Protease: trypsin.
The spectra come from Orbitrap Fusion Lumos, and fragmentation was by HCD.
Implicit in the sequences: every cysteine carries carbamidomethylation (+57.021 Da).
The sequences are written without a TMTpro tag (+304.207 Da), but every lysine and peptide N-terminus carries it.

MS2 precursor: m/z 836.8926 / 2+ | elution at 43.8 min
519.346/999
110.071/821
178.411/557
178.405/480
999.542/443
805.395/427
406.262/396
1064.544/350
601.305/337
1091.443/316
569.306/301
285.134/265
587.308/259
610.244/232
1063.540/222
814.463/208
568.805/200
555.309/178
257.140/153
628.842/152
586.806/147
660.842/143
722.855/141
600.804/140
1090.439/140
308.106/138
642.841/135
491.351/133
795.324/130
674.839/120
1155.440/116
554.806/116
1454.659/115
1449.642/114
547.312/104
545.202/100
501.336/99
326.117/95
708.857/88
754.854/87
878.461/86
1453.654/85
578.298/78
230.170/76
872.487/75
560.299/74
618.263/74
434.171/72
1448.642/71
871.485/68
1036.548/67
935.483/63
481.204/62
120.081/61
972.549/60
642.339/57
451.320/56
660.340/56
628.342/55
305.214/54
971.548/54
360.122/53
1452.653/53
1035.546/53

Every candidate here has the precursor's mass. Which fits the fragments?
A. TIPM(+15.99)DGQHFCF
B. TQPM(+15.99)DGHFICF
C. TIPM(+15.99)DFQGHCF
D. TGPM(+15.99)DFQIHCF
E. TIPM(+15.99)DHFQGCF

A
Compare the matched b and y ions: 9 for A, 2 for B, 5 for C, 2 for D and 5 for E.

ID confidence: 98%
Marked peaks: 110.071 [imm. H]; 120.081 [imm. F]; 305.214 [intact tag]; 308.106 [y2-H2O]; 326.117 [y2]; 360.122 [internal PM(+15.99)D]; 406.262 [b1]; 491.351 [a2]; 501.336 [b2-H2O]; 519.346 [b2]; 545.202 [internal PM(+15.99)DGQ]; 600.804 [b8 2+]; 610.244 [y4]; 795.324 [y6]; 814.463 [b5-CH4SO]; 871.485 [b6-CH4SO]; 872.487 [b6-CH4SO M+1]; 878.461 [b5]; 935.483 [b6]; 999.542 [b7-CH4SO]; 1035.546 [a7]; 1036.548 [a7 M+1]; 1063.540 [b7]; 1090.439 [y9-CH4SO]